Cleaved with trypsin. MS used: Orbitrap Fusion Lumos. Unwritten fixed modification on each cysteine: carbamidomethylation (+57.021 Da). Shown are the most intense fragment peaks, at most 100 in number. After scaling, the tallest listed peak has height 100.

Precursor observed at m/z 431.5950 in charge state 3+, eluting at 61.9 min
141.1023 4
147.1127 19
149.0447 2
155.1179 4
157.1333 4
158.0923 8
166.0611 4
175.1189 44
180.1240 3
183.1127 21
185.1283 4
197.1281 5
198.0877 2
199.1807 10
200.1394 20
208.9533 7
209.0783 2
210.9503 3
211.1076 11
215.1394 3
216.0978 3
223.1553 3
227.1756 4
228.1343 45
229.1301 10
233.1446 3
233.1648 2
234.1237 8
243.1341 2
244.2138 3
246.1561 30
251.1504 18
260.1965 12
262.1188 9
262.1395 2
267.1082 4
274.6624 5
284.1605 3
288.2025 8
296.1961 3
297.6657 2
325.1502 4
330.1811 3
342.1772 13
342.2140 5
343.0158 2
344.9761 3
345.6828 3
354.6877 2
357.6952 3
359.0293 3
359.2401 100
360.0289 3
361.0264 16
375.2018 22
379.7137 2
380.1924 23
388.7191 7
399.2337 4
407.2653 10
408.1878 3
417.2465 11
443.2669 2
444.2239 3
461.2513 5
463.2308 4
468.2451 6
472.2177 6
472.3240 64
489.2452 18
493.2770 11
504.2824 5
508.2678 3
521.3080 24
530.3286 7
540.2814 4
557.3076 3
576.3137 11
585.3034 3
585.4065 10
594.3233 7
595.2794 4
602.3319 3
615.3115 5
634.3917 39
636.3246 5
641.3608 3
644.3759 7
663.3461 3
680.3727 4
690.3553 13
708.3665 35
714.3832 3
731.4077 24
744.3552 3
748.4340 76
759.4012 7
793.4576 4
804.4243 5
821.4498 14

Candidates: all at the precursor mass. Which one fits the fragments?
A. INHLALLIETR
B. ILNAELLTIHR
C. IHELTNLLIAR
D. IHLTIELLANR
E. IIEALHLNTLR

The peptide is IHELTNLLIAR (C). b and y ions matched to peaks: 2 for A, 2 for B, 14 for C, 3 for D and 3 for E.

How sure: secure
Annotation: 158.0923 (y1-NH3), 175.1189 (y1), 180.1240 (y3(2+)), 223.1553 (a2), 229.1301 (y2-NH3), 246.1561 (y2), 251.1504 (b2), 297.6657 (b5(2+)), 342.2140 (y3-NH3), 345.6828 (b6-H2O(2+)), 354.6877 (b6(2+)), 359.2401 (y3), 380.1924 (b3), 472.3240 (y4), 493.2770 (b4), 576.3137 (b5-H2O), 585.4065 (y5), 594.3233 (b5), 680.3727 (a6), 690.3553 (b6-H2O), 708.3665 (b6), 793.4576 (a7), 804.4243 (b7-NH3), 821.4498 (b7)